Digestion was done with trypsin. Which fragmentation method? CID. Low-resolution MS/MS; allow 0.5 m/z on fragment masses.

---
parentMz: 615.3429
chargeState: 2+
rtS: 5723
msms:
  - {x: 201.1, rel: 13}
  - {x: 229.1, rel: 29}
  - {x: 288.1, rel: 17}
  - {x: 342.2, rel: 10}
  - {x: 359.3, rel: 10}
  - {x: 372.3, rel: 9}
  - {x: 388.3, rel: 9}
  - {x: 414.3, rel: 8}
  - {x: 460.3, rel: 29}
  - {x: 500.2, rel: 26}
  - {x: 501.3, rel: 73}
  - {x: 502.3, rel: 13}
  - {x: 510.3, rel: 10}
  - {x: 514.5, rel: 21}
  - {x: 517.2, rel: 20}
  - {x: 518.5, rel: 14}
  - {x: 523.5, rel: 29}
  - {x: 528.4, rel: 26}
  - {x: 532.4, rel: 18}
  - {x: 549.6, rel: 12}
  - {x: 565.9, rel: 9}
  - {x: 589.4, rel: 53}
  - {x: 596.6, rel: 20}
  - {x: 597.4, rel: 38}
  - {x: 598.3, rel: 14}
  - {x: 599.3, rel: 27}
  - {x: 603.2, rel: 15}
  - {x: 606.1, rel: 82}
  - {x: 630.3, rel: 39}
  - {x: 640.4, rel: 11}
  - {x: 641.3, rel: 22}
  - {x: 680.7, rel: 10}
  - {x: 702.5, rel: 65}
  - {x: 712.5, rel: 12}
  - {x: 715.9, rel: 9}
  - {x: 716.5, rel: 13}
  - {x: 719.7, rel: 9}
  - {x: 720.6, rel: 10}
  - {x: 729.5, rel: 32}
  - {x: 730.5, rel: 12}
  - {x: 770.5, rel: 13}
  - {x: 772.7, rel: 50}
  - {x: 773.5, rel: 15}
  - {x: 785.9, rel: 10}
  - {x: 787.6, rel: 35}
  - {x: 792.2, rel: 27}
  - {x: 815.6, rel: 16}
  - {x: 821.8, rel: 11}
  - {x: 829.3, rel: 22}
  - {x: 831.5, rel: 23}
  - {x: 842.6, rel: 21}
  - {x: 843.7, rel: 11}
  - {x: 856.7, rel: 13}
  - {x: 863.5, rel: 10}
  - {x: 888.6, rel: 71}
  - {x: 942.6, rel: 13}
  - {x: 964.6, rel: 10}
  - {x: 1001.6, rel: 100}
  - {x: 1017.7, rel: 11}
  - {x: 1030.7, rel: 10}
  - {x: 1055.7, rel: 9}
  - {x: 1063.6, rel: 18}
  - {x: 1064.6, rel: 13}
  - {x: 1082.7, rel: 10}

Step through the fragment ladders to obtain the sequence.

Converting the precursor at m/z 615.3429 (2+) to neutral mass gives 1228.671 Da.

We read the y series from the C-terminus, starting from water plus a proton (19.018):
y2 288.1: +269.1 = a gap (could be L/I + R, in either order)
y3 359.3: +71.2 = A
y4 460.3: +101.0 = T
y5 589.4: +129.1 = E
y6 702.5: +113.1 = L/I
y7 831.5: +129.0 = E
y8 888.6: +57.1 = G
y9 1001.6: +113.0 = L/I
Subtract the last y ion from the whole peptide (MH+): 228.1 = a gap (could be D + L/I, or E + V, or M + P, or N + N, in either order)

The b ladder begins at 1.007 (a proton) and is read from the N-terminus:
b2 229.1: +228.1 = a gap (could be D + L/I, or E + V, or M + P, or N + N, in either order)
b3 342.2: +113.1 = L/I
b ion 528.4: +186.2 = a gap (could be W, or A + D, or E + G, or S + V, in either order)
b ion 641.3: +112.9 = L/I
b ion 770.5: +129.2 = E
b ion 942.6: +172.1 = a gap (could be A + T, or D + G, in either order)
b ion 1055.7: +113.1 = L/I
Gap from the last b ion to MH+ - H2O: 156.0 = R

Partial sequence: [228.1 Da]LGELETALR. Read L as L or I.

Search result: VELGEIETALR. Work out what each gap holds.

228.1 = VE (calculated 228.111)
Calculated mass 1228.666 Da; observed 1228.671 Da.

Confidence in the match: confident, 99%
Marked peaks: 201.1: a2, 229.1: b2, 288.1: y2, 342.2: b3, 359.3: y3, 460.3: y4, 501.3: y9 2+, 510.3: b5-H2O, 528.4: b5, 565.9: y10 2+, 589.4: y5, 606.1: precursor-H2O 2+, 641.3: b6, 702.5: y6, 770.5: b7, 831.5: y7, 888.6: y8, 942.6: b9, 1001.6: y9, 1055.7: b10